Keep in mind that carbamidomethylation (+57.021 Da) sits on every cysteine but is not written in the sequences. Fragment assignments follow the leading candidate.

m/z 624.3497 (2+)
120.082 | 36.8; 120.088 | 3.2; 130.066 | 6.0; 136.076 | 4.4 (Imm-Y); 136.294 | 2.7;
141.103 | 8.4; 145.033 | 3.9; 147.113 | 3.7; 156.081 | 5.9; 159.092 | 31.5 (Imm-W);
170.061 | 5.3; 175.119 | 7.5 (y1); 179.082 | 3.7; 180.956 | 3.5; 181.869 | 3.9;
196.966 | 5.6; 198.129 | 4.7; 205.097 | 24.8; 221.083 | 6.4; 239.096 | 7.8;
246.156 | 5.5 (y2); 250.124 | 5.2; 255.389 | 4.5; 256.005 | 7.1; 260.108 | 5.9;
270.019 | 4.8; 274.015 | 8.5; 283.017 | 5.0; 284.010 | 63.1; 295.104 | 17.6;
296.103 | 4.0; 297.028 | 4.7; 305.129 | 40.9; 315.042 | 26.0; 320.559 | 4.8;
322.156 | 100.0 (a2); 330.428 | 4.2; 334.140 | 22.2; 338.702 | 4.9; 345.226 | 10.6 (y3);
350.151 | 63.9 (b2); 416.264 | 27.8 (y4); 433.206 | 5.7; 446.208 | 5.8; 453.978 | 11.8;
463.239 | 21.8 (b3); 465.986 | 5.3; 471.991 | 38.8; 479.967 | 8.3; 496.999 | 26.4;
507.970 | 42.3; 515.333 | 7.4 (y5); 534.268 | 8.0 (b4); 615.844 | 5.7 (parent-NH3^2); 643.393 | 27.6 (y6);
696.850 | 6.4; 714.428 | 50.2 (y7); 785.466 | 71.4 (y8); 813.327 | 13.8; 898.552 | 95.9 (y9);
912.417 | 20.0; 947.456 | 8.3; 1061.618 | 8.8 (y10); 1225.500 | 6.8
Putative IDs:
1. WYLAAQVAVAR | secure
Modified residues: none
Calculated monoisotopic mass: 1246.6822 Da
Precursor mass error: +2.1 ppm
Explained intensity: 49%
Protein's organism: Homo sapiens
Order not shown by the fragments: none

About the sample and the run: The specimen is from Homo sapiens. The digestion used trypsin. Peptide fragmentation: HCD.